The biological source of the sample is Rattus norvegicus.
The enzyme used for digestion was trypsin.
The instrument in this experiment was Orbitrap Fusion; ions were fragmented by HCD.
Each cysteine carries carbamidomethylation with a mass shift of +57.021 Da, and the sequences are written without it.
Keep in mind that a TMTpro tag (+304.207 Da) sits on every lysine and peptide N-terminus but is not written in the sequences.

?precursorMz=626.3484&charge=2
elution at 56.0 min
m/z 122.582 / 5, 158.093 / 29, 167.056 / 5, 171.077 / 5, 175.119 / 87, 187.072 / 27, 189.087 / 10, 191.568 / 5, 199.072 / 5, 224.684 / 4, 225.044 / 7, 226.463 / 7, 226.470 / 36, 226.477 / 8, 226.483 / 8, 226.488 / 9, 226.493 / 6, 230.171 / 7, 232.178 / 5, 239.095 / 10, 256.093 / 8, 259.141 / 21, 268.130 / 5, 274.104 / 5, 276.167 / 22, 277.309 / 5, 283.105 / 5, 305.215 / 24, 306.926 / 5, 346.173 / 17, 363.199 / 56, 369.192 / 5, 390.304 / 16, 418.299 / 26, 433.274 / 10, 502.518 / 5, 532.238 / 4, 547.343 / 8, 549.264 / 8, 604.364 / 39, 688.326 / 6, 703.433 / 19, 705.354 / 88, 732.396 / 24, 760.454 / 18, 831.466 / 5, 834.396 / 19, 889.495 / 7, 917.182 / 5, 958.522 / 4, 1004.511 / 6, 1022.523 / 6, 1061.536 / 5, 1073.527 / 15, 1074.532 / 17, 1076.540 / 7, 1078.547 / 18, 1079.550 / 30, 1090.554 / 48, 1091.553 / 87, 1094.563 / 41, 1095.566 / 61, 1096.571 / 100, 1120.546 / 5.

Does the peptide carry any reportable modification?
No, none.

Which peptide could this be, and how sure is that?
LEGVGESTR, probability 99%

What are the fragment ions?
158.093 = y1-NH3; 171.077 = int. ST-H2O; 175.119 = y1; 187.072 = int. EG; 189.087 = int. ST; 256.093 = int. GES-H2O; 259.141 = y2-NH3; 274.104 = int. GES; 276.167 = y2; 305.215 = intact tag; 346.173 = y3-NH3; 363.199 = y3; 390.304 = a1; 418.299 = b1; 532.238 = y5-NH3; 547.343 = b2; 549.264 = y5; 604.364 = b3; 688.326 = y7-NH3; 703.433 = b4; 705.354 = y7; 760.454 = b5; 834.396 = y8; 889.495 = b6; 958.522 = b7-H2O

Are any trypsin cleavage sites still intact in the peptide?
No missed sites.

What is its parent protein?
NADPH:adrenodoxin oxidoreductase, mitochondrial (Fdxr, P56522), residues 336 to 344.

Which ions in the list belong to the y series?
y1, y2, y3, y5, y7 and y8.